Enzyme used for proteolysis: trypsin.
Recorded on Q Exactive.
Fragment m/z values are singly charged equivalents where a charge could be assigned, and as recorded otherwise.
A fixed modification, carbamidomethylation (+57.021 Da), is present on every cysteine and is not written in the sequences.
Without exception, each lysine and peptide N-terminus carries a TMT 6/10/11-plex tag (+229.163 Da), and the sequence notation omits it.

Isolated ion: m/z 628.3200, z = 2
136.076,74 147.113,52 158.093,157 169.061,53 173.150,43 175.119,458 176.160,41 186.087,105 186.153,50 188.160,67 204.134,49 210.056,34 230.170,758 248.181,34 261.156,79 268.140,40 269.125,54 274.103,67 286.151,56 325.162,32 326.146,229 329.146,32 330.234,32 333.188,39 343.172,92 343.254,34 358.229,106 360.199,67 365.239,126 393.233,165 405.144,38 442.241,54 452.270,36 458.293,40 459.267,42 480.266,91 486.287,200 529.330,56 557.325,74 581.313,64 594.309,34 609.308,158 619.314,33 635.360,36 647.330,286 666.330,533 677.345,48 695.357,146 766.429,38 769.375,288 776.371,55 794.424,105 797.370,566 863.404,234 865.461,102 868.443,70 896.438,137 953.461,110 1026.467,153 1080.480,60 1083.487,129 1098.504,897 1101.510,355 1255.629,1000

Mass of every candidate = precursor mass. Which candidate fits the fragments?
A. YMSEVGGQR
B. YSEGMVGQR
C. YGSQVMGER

The answer is B. For the b and y ions, the match counts are 6 for A, 13 for B and 3 for C.

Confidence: 0.99
Assignments: imm Y = 136.076, y1-NH3 = 158.093, y1 = 175.119, tag ion = 230.170, internal SEG = 274.103, y2-NH3 = 286.151, y3-NH3 = 343.172, y3 = 360.199, a1 = 365.239, b1 = 393.233, internal SEGM = 405.144, y4-NH3 = 442.241, a2 = 452.270, y4 = 459.267, b2 = 480.266, a3 = 581.313, b3 = 609.308, parent-H2O++ = 619.314, y6 = 647.330, b4 = 666.330, a5 = 769.375, y7 = 776.371, b5 = 797.370, y8 = 863.404, a6 = 868.443, b6 = 896.438, b7 = 953.461, parent = 1255.629